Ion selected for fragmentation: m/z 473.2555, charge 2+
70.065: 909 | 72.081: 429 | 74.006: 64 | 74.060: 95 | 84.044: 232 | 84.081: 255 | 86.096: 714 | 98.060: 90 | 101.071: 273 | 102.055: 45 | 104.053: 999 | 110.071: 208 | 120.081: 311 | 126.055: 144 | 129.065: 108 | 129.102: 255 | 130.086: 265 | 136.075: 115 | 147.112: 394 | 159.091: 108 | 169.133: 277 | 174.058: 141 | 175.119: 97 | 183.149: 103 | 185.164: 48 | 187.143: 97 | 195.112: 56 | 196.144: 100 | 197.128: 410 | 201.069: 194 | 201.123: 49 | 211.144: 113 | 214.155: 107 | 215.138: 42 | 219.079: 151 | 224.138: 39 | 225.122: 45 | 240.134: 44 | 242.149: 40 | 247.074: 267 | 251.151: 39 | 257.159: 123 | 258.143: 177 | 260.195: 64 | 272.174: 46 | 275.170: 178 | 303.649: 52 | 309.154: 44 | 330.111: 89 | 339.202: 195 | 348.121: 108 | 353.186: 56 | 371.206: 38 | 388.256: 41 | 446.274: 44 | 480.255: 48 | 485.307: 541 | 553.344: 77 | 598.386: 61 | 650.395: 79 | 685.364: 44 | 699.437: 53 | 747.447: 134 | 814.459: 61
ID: MDTLPIQK (confidence 99%)
Modified residues: none; Chemical formula: C41H72N10O13S; Theoretical neutral mass: 944.5001 Da; Intensity explained: 68%; Backbone bonds with an ion: 7 of 7; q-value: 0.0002; Protein's organism: Homo sapiens; Precursor neutral mass: 944.496 Da
Peaks accounted for: 70.07 imm. P | 74.06 imm. T | 84.04 imm. Q-NH3 | 84.08 imm. K-NH3 | 86.10 imm. L/I | 101.07 imm. Q | 104.05 imm. M | 129.10 y1-H2O | 130.09 y1-NH3 | 147.11 y1 | 183.15 internal-LP-CO | 187.14 internal-TL-CO | 197.13 internal-TL-H2O | 211.14 internal-LP | 214.16 internal-IQ-CO | 215.14 internal-TL | 219.08 a2 | 242.15 internal-IQ | 247.07 b2 | 257.16 y2-H2O | 258.14 y2-NH3 | 275.17 y2 | 330.11 b3-H2O | 339.20 internal-PIQ | 348.12 b3 | 388.26 y3 | 485.31 y4 | 598.39 y5 | 699.44 y6 | 814.46 y7

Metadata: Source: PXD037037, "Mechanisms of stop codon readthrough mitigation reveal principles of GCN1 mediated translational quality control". The study covers Caenorhabditis elegans and Homo sapiens. Peptides were produced with trypsin as the protease. The fragmentation method was HCD, and the measurements were made on Q Exactive HF.